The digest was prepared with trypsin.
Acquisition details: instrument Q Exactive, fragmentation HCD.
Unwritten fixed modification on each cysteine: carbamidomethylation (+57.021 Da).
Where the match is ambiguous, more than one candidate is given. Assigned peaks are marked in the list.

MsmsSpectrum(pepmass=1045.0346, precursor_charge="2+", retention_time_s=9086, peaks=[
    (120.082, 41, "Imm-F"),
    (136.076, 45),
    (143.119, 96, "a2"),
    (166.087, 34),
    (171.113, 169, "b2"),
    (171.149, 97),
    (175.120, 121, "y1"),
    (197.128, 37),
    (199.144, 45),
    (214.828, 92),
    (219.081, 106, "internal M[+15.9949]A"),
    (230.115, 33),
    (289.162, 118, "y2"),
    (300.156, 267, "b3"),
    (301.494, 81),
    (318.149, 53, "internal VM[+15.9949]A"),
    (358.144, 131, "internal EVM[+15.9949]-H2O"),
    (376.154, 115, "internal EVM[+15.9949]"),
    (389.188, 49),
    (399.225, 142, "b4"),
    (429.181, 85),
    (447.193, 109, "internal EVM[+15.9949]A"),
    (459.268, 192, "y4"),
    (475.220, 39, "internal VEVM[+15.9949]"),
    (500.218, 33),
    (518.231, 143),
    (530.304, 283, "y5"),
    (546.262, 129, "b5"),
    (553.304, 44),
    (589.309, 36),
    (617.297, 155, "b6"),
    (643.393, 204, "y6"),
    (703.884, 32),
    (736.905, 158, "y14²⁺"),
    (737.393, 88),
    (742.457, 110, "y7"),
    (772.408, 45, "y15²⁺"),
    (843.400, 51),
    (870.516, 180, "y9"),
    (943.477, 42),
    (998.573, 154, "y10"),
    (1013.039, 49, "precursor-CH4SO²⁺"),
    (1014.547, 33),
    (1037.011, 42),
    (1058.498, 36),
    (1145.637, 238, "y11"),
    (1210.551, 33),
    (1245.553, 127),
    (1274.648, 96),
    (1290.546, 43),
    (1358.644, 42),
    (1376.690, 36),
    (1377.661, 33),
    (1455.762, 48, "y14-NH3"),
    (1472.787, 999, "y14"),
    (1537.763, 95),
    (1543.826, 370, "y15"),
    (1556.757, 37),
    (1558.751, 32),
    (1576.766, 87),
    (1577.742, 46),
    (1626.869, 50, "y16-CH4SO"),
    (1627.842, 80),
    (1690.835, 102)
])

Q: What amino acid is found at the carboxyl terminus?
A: Arginine, R.

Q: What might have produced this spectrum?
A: AVEVM[+15.9949]APTEFQGAVIAGINR (90%)